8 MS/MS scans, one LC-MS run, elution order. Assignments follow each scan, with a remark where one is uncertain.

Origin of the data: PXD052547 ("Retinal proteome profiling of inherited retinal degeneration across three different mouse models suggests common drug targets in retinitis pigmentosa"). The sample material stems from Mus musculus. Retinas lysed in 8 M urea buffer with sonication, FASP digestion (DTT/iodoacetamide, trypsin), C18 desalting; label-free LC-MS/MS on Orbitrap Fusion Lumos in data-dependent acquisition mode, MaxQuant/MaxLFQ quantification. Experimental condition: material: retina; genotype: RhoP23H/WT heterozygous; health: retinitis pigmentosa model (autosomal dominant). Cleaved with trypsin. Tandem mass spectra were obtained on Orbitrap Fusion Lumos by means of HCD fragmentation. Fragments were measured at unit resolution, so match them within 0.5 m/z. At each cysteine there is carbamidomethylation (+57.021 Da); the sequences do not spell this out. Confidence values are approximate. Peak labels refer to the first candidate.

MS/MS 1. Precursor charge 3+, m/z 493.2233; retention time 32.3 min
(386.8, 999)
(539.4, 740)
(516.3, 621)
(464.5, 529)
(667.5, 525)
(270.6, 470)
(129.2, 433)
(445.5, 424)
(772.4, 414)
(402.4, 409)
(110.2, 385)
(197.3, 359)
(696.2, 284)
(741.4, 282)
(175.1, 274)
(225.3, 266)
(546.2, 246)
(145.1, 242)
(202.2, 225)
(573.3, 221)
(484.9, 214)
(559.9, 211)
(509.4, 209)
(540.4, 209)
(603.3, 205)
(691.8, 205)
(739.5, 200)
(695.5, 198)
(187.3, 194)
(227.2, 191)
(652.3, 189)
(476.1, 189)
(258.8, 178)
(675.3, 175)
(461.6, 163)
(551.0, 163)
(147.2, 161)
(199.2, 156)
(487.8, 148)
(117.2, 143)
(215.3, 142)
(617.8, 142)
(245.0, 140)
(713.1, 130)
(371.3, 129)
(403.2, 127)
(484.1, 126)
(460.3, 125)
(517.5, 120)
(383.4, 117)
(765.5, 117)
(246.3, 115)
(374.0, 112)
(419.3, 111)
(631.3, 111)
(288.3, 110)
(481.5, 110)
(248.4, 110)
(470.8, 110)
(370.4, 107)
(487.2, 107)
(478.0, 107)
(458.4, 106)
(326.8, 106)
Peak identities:
145.1,b2
175.1,y1
445.5,y18^3+
460.3,y6 or b7
481.5,y12^2+ or b13^2+
652.3,b19^2+
667.5,y18^2+
Putative peptide: GSSGGGGGGSRGSGGGGGGR
P(correct): 45%
Other contenders: nothing close
Measured neutral mass: 1476.648 Da

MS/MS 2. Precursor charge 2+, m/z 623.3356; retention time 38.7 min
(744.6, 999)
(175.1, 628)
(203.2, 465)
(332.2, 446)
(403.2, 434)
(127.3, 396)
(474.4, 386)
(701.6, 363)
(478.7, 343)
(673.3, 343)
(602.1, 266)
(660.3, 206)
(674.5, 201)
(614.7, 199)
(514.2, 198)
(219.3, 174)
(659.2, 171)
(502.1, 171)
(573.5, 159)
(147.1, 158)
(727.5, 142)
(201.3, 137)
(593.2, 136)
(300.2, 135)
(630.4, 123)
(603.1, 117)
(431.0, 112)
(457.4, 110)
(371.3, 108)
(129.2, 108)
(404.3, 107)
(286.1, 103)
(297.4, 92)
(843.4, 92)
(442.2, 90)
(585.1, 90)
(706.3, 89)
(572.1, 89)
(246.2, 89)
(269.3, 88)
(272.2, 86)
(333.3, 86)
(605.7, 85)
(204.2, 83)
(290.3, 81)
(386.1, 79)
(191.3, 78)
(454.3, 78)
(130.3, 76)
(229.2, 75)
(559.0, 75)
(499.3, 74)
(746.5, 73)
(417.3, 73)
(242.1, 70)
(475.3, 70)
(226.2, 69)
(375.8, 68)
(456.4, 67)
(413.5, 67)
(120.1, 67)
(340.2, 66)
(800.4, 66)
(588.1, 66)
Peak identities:
129.2,y1-18
147.1,y1
175.1,a2
203.2,b2
229.2,y2-17
246.2,y2
332.2,b3
403.2,b4
404.3,b4 isotope
417.3,y3
456.4,y4-18
457.4,y4-17
474.4,y4
475.3,y4 isotope
502.1,b5
573.5,b6
588.1,y11^2+
614.7,parent-18^2+
673.3,y6
727.5,y7-17
744.6,y7
843.4,y8
Putative peptide: AMEAVAAQGK[Carbamyl]VK
P(correct): 90%
Other contenders: nothing close
Calculated mass: 1244.6547 Da | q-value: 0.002 | Protein: Phosphoglycerate mutase 1 (Pgam1, Q9DBJ1) | Species: Mus musculus | Measured neutral mass: 1244.657 Da

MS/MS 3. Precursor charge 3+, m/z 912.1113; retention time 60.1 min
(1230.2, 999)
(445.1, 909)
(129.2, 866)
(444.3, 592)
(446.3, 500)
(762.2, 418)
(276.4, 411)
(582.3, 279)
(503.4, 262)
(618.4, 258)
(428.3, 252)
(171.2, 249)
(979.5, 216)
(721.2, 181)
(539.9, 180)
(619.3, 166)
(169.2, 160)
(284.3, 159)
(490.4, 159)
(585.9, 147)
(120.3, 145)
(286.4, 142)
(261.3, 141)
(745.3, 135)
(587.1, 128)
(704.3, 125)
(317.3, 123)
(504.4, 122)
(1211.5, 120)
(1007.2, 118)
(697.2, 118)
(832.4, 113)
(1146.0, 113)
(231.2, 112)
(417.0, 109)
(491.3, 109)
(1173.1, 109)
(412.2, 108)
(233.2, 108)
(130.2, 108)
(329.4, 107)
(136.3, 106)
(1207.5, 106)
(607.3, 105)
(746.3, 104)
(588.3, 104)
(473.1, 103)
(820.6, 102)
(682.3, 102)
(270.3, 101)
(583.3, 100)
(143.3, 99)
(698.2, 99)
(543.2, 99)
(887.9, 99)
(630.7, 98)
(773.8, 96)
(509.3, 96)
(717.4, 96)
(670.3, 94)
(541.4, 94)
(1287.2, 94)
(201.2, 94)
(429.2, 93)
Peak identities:
129.2,y1-18
136.3,imm Y
276.4,b2
317.3,y3
417.0,y7^2+
428.3,y4-17
429.2,y4-17 isotope
444.3,b4
445.1,y4
490.4,y8^2+
539.9,y9^2+
582.3,y5
583.3,y5 isotope
607.3,b5
670.3,y11^2+
721.2,b6
745.3,y6
762.2,y13^2+
832.4,y7
979.5,y8
1007.2,y17^2+
1146.0,y19^2+
1207.5,y10
1211.5,b10
Putative peptide: FKPAYNPYTEPSMEVFSYHQGLK selected as M+1
P(correct): 85%
Other contenders: nothing close
Calculated mass: 2732.2945 Da | Protein: Phenylalanine--tRNA ligase alpha subunit (Farsa, Q8C0C7) | Species: Mus musculus | Measured neutral mass: 2733.312 Da (M+1 peak)

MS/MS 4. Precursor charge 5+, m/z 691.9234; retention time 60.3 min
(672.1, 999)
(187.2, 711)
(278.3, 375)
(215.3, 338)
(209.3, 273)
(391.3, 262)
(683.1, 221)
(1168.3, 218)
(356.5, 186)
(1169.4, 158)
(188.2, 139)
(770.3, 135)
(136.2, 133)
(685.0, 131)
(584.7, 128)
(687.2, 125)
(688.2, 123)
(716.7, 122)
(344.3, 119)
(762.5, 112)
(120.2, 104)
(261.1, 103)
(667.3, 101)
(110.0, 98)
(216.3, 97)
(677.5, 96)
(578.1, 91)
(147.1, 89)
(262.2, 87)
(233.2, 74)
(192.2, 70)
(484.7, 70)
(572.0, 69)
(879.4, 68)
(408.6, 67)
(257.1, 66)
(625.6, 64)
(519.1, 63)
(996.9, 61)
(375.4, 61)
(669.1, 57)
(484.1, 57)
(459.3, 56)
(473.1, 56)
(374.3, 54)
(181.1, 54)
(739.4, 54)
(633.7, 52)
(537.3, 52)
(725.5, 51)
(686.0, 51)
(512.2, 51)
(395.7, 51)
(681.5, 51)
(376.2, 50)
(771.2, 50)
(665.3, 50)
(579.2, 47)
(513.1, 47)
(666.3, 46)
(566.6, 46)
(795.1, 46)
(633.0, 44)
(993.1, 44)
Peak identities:
110.0,imm H
120.2,imm F
136.2,imm Y
147.1,y1
187.2,b2
537.3,y8^2+
770.3,b8
771.2,b8 isotope
Putative peptide: DAGMPIQGQPCFCKYAQGADSVEPM[Oxidation]FRHLK selected as M+1
P(correct): 45%
Other contenders: nothing close
Measured neutral mass: 3454.581 Da (M+1 peak)

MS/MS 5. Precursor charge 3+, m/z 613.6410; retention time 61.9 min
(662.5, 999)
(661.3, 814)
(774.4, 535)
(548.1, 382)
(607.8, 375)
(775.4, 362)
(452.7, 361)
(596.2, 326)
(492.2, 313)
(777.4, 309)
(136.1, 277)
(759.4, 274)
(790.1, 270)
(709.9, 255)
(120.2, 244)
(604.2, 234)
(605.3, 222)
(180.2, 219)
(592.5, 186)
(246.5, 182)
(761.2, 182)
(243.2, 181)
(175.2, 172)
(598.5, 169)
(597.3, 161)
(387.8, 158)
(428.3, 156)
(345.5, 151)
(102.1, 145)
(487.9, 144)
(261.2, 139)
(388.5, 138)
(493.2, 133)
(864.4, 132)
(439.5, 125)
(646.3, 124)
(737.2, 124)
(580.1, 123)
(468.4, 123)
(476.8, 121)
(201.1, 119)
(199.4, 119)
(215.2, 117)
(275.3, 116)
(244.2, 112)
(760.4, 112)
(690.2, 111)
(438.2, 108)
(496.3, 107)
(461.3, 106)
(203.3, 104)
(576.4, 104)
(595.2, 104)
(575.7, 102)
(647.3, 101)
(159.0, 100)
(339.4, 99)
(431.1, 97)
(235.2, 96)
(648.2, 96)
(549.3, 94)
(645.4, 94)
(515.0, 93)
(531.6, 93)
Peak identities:
120.2,imm F
175.2,y1
387.8,b6^2+
468.4,y9^2+
487.9,b8^2+
492.2,y4
493.2,y4 isotope
548.1,b4
549.3,b4 isotope
661.3,b5
662.5,y6
774.4,b6
777.4,y7
864.4,y8
Putative peptide: RFDEILEASDGIM[Oxidation]VAR selected as M+1
P(correct): 90%
Other contenders: nothing close
Calculated mass: 1836.9040 Da | Protein: Pyruvate kinase PKM (Pkm, P52480) | Species: Mus musculus | Measured neutral mass: 1837.901 Da (M+1 peak)

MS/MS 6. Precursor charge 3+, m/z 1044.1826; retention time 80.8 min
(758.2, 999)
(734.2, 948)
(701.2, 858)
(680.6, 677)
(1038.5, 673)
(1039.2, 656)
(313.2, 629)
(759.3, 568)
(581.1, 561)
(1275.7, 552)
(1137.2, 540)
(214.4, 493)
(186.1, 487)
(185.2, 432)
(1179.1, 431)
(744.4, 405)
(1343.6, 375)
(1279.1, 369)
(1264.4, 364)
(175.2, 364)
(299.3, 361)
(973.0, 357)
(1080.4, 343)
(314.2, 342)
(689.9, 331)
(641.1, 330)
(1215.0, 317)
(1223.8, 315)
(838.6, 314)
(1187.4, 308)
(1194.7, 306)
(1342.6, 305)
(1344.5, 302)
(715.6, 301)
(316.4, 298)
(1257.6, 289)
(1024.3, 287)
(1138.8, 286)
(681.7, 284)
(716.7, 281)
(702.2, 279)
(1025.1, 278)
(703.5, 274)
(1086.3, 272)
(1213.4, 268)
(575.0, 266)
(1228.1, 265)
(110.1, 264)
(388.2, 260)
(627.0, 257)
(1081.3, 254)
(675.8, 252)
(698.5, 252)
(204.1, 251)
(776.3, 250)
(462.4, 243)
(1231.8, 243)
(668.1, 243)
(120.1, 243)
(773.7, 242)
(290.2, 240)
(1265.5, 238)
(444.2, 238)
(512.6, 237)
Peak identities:
110.1,imm H
175.2,y1
185.2,b2
290.2,y2
313.2,b3
444.2,b4
680.6,b12^2+
744.4,y5
758.2,b20^3+
773.7,b14^2+
1080.4,b19^2+
1179.1,y19^2+
1342.6,y10
1343.6,y22^2+
Putative peptide: LAQMCGLHIVVHADELEELINYYQDR selected as M+1
P(correct): 60%
Other contenders: LAQMCGLHIVVHADELEELIN[Deamidated]YYQDR, 10%; LAQ[Deamidated]MCGLHIVVHADELEELINYYQDR, 5%
Measured neutral mass: 3129.526 Da (M+1 peak)

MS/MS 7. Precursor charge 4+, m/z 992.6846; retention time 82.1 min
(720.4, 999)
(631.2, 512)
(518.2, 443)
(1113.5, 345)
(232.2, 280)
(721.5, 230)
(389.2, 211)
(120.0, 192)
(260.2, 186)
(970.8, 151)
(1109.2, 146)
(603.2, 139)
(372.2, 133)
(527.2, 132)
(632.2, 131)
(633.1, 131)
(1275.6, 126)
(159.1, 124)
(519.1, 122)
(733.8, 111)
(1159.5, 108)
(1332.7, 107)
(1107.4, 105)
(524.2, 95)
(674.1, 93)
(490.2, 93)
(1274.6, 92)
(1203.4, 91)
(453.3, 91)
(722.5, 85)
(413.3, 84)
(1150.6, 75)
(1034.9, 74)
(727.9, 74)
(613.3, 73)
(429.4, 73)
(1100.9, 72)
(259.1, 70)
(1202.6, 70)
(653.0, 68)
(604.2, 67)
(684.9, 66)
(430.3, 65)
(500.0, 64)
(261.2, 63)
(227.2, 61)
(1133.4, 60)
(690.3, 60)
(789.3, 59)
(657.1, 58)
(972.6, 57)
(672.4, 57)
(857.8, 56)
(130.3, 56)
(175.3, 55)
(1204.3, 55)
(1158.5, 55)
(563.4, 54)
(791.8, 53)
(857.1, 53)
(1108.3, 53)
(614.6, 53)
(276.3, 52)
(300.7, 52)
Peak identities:
120.0,imm F
159.1,imm W
175.3,y1
227.2,y3^2+
232.2,a2
260.2,b2
389.2,b3
453.3,y3
490.2,a4
518.2,b4
519.1,b4 isotope
524.2,y4
613.3,b5-18
631.2,b5
632.2,b5 isotope
720.4,y6
721.5,y6 isotope
970.8,y17^2+ or y8
1034.9,y18^2+
1133.4,y9
1202.6,y21^2+
1274.6,y23^2+
Putative peptide: CVEELPEWNFDGSSTFQSEGSNSDMYLHPVAMFR selected as M+1
P(correct): 60%
Other contenders: CVEELPEWN[Deamidated]FDGSSTFQSEGSNSDMYLHPVAMFR, 20%; CVEELPEWNFDGSSTFQSEGSN[Deamidated]SDMYLHPVAMFR, 5%
Protein: Glutamine synthetase (Glul, P15105) | Species: Mus musculus | Measured neutral mass: 3966.709 Da (M+1 peak)

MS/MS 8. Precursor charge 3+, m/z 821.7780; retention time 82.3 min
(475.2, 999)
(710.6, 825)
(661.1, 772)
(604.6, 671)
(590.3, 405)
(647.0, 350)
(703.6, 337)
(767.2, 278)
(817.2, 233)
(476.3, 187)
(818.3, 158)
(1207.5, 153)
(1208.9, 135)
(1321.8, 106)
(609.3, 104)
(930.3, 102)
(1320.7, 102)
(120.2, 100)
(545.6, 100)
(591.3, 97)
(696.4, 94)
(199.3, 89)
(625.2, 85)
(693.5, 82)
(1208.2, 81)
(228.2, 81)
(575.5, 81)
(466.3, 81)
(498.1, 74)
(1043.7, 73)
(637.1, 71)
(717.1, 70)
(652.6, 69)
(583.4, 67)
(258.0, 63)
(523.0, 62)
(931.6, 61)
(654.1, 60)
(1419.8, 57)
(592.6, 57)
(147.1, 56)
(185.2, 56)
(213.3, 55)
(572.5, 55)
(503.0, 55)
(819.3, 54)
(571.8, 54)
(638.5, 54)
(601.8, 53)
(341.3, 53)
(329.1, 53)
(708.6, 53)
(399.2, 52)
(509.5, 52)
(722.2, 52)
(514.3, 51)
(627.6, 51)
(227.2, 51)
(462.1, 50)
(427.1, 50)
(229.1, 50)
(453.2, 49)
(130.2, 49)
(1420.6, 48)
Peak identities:
120.2,imm F
147.1,y1
475.2,y4
476.3,y4 isotope
571.8,y10^2+
583.4,b5
590.3,y5
591.3,y5 isotope
604.6,b11^2+
661.1,b12^2+
703.6,y6
710.6,b13^2+
767.2,b14^2+
817.2,y7
818.3,y7 isotope
930.3,y8
931.6,y17-18^2+
1043.7,y9
1207.5,b11
1320.7,b12
1321.8,b12 isotope
1419.8,b13
Putative peptide: FALNHPELVEGLVLINIDPCAK selected as M+1
P(correct): 85%
Other contenders: nothing close
Calculated mass: 2461.3039 Da | Protein: Protein NDRG3 (Ndrg3, Q9QYF9) | Species: Mus musculus | Measured neutral mass: 2462.312 Da (M+1 peak)